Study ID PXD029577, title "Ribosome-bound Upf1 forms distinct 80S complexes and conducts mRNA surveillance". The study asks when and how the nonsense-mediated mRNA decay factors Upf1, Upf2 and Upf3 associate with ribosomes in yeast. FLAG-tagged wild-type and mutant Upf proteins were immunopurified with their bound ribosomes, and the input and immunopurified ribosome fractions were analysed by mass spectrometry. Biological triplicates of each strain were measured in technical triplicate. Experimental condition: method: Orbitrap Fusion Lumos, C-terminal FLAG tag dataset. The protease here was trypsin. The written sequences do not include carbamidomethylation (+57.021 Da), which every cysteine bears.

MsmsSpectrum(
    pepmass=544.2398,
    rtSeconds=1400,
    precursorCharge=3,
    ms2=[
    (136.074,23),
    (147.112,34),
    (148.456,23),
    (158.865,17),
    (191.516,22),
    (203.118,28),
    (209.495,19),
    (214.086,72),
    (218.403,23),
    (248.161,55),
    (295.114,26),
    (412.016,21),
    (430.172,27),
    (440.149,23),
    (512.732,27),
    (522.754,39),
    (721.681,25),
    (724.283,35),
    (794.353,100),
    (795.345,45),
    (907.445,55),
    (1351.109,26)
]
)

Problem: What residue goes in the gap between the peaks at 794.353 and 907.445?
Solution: The difference is 113.092, which corresponds to leucine or isoleucine (L/I), residue mass 113.084.

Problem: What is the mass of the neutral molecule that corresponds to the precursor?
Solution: The calculation (m/z − 1.00728) × 3 returns 1629.698 Da.

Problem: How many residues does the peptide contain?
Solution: 13 residues in total.

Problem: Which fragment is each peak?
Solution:
136.07  Y immonium
147.11  y1
248.16  y2
295.11  b2
430.17  EYH internal
440.15  M[+15.9949]EY internal
522.75  y9++
724.28  b5
794.35  y7
907.45  y8

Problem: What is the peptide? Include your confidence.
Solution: FM[+15.9949]EYHISNTDETK
P(correct): 0.99
Next best: -

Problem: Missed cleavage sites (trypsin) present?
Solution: Count: 0.

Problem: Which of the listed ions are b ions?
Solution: b2 and b5.